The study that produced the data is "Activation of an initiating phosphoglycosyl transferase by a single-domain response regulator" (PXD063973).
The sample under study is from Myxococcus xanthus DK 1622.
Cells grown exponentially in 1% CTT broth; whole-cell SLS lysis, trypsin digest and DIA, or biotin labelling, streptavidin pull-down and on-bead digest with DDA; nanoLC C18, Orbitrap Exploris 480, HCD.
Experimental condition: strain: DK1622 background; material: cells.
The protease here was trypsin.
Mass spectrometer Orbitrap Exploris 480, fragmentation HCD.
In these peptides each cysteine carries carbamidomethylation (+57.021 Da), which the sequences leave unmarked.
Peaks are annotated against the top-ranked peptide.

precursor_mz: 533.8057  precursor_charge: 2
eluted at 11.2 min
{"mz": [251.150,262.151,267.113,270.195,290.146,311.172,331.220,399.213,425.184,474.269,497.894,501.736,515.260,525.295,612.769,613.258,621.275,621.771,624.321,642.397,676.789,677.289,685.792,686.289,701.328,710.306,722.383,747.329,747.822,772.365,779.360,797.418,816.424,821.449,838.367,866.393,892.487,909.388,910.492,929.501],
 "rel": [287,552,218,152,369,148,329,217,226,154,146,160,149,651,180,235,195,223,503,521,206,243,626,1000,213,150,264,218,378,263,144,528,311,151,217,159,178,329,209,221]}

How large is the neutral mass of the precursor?
1065.597 Da = 2 × (m/z − 1.00728).

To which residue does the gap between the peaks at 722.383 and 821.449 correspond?
Taking the difference yields 99.066, in agreement with valine (V), residue mass 99.068.

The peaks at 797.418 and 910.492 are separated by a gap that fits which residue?
Subtraction gives 113.074, which matches the residue mass of leucine or isoleucine (L/I) (113.084).

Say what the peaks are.
* 474.269 = y4
* 797.418 = y7
* 399.213 = y7^2+
* 910.492 = y8
* 270.195 = b2
* 722.383 = b6
* 821.449 = b7
* 892.487 = b8
* 525.295 = precursor-17^2+

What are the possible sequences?
RLPPEEVAR
Match probability: 99%
Next best: n/a

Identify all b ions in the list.
b2, b6, b7 and b8.

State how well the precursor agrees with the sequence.
Calculation gives m/z 533.8038, hence an error of +3.5 ppm.